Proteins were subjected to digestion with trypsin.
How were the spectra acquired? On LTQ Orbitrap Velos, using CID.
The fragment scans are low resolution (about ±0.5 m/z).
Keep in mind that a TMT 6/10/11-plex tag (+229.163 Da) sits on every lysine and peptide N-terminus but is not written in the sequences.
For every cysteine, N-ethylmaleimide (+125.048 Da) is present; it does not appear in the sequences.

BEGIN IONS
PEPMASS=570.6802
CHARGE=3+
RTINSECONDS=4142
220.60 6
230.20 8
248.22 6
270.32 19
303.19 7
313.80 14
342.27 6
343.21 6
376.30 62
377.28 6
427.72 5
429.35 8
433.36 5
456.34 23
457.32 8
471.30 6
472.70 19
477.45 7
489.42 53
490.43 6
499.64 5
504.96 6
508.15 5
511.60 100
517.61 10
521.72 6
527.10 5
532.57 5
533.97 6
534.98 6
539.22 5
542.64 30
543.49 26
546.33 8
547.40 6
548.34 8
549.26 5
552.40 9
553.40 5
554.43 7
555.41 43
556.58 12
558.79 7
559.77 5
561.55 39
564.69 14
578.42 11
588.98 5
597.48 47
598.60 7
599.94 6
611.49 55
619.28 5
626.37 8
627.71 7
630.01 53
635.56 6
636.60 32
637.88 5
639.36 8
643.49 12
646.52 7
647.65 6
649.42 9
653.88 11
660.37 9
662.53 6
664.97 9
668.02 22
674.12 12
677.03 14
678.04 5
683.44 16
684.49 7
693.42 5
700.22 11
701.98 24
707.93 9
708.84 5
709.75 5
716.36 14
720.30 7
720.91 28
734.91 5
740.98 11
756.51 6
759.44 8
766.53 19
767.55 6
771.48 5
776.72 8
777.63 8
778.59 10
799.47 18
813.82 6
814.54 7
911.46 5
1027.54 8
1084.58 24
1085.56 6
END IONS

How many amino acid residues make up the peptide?
A total of 10 residues.

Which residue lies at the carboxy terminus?
The residue is lysine (K).

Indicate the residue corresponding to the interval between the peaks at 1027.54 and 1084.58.
Taking the difference yields 57.04, in agreement with glycine (G), residue mass 57.02.

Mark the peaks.
376.30 (y1), 489.42 (y2), 626.37 (y3), 313.80 (y3²⁺), 683.44 (y4), 911.46 (y5), 578.42 (y7²⁺), 343.21 (b1), 555.41 (b3), 799.47 (b5), 1027.54 (b6), 1084.58 (b7), 542.64 (b7²⁺), 611.49 (b8²⁺), 668.02 (b9²⁺), 456.34 (b2 or y5²⁺), 564.69 (precursor-H2O³⁺), 377.28 (y1 iso1), 490.43 (y2 iso1), 556.58 (b3 iso1), 1085.56 (b7 iso1)

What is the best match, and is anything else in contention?
LIVPFCGHIK (prob. 0.99)

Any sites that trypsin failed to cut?
None were missed.

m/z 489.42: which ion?
Ion y2 is the peak at m/z 489.42: the last 2 residues (IK), charge 1+.

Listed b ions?
b1, b3, b5, b6, b7, b8 and b9.